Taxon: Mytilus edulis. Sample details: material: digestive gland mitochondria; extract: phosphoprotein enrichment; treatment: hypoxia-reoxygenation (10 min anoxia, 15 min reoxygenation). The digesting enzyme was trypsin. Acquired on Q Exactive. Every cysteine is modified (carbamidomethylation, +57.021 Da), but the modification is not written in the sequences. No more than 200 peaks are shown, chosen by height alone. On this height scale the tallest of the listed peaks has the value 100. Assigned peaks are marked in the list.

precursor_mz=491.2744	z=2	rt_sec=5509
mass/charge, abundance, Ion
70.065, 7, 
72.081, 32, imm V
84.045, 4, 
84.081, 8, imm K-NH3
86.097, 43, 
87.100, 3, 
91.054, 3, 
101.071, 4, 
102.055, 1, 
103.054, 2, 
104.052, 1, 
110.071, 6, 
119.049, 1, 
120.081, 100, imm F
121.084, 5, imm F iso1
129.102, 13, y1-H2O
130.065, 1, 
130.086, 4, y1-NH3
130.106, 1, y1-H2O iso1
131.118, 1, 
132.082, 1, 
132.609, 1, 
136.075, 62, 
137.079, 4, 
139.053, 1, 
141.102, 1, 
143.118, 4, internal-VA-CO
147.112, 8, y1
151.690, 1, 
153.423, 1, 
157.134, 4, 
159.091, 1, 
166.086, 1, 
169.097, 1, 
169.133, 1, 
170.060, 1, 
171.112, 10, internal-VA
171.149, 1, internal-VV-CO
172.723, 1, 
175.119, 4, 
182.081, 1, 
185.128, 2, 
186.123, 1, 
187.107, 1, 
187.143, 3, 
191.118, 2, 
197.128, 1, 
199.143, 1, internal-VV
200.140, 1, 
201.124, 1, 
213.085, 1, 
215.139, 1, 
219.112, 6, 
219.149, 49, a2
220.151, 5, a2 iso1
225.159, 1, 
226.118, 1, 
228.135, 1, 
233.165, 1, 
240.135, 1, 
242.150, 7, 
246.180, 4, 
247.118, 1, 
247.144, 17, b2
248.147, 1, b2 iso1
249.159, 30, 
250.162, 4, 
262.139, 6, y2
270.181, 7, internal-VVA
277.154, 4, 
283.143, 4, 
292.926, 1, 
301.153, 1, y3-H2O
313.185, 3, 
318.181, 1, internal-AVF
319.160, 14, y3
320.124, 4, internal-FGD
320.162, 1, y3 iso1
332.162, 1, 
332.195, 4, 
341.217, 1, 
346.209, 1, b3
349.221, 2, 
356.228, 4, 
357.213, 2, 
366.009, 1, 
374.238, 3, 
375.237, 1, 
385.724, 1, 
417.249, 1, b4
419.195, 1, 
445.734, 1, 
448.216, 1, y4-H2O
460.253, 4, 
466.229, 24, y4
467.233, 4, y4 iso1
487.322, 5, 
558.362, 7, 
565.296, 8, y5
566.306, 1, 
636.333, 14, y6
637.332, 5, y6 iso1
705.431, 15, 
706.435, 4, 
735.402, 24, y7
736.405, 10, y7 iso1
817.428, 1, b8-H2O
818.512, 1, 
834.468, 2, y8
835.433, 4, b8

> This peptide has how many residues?
It contains 9 residues.

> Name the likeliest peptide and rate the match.
FVVAVFGDK
P(correct): 99%

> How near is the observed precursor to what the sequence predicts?
Since the calculated m/z is 491.2738, the error works out to +1.1 ppm.

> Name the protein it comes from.
Peptidyl-prolyl cis-trans isomerase (MEDL_31122, A0A8S3SH88), residues 69 to 77.

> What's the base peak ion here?
m/z: 120.081 | Ion: imm F | Description: the immonium ion of phenylalanine

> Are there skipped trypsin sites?
No site was missed.